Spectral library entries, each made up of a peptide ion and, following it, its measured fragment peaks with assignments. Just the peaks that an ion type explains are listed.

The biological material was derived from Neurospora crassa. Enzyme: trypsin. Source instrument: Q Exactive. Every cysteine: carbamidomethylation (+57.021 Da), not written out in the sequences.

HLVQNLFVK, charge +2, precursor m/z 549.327
101.07 54 imm(Q)
110.07 999 imm(H)
120.08 471 imm(F)
129.10 305 y1-18
130.09 246 y1-17
147.11 284 y1
185.16 72 internal LV-28
200.14 45 internal VQ-28
213.16 41 internal LV
223.15 478 a2
228.13 127 internal VQ
228.17 44 y2-18
233.16 66 internal LF-28
243.11 59 internal QN
246.18 137 y2
251.15 442 b2
261.16 100 internal LF
296.67 42 b5^2
332.21 179 b3-18
342.18 96 internal VQN
350.22 100 b3
356.19 62 internal QNL
375.20 59 internal NLF
393.25 88 y3
455.26 78 internal LVQN
478.28 104 b4
506.34 40 y4
592.32 312 b5
620.38 38 y5
705.40 191 b6
731.41 38 y6-17
847.50 116 y7
852.47 72 b7
960.59 55 y8
Assignment confidence: 99%